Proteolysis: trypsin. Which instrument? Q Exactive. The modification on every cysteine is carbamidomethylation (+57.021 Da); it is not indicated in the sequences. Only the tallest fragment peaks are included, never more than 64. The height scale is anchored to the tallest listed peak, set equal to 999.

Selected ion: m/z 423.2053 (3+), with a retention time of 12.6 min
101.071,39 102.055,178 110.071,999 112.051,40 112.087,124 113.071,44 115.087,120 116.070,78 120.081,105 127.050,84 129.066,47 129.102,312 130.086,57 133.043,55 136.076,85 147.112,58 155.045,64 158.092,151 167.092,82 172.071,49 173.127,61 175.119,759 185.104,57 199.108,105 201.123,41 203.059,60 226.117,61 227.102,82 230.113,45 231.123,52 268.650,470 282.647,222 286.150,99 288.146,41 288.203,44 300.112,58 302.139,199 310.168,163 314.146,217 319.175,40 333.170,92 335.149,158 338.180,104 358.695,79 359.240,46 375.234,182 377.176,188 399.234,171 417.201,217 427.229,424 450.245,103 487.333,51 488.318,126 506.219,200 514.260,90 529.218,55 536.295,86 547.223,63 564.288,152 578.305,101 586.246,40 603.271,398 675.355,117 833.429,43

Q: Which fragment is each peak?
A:
175.119: y1 +R
377.176: y3 +SD
506.219: y4 +E
603.271: y5 +P
302.139: y5²⁺
185.104: b1 +(fo)-R
314.146: b2 +E
427.229: b3 +L
564.288: b4 +H
282.647: b4²⁺
333.170: b5²⁺ +T
158.092: y1-NH3
586.246: y5-NH3
286.150: a2
399.234: a3
536.295: a4
417.201: parent-H2O³⁺
199.108: TP internal
227.102: PE internal
102.055: imm(E)
110.071: imm(H)
112.087: imm(R-NH3)

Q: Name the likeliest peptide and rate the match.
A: (fo)-RELHTPESDR
Match probability: 0.85

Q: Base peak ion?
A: It is imm(H) at m/z 110.071: the immonium ion of histidine.

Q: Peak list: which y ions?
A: y1, y3, y4 and y5.

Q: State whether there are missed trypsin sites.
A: After R1; 1 in total.